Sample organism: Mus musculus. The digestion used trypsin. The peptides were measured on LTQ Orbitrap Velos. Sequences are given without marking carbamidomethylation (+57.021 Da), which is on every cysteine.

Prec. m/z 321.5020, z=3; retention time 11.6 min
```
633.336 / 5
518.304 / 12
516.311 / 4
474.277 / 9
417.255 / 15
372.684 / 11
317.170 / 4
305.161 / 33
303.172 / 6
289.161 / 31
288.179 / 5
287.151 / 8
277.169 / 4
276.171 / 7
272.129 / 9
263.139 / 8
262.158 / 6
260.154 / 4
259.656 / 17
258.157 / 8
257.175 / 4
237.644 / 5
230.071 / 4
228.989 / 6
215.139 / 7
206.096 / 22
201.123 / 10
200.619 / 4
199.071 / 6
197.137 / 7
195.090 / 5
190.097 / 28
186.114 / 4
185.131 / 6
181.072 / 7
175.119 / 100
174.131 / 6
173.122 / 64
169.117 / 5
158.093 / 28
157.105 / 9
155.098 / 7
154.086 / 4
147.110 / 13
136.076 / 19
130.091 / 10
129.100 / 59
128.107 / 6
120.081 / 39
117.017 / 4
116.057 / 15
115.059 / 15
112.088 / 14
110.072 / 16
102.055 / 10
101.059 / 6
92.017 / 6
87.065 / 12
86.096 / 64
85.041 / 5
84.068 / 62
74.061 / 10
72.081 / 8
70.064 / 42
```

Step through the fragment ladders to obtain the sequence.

Since the precursor at m/z 321.5020 has charge 3+, its neutral mass is 961.484 Da.

Stepping through the y ions from the C-terminus, beginning from water plus a proton (19.018):
y1 175.119: +156.101 = R
y2 289.161: +114.042 = N
y3 417.255: +128.094 = K
y4 518.304: +101.049 = T
y5 633.336: +115.032 = D
Mass difference, last y ion to MH+: 329.16 = an unassigned stretch

From these steps alone: [329.16]DTKNR.

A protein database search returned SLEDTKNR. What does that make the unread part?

329.16: SLE, 329.159 by calculation
Total: 961.483 Da calculated, 961.484 Da from the precursor.

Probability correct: 99%
Peaks accounted for: 175.119 is y1, 289.161 is y2, 417.255 is y3, 518.304 is y4, 259.656 is y4++, 633.336 is y5, 317.170 is y5++, 201.123 is b2, 158.093 is y1-NH3, 200.619 is y3-NH3++, 372.684 is y6-H2O++, 74.061 is immonium T, 86.096 is immonium L/I, 102.055 is immonium E, 112.088 is immonium R-NH3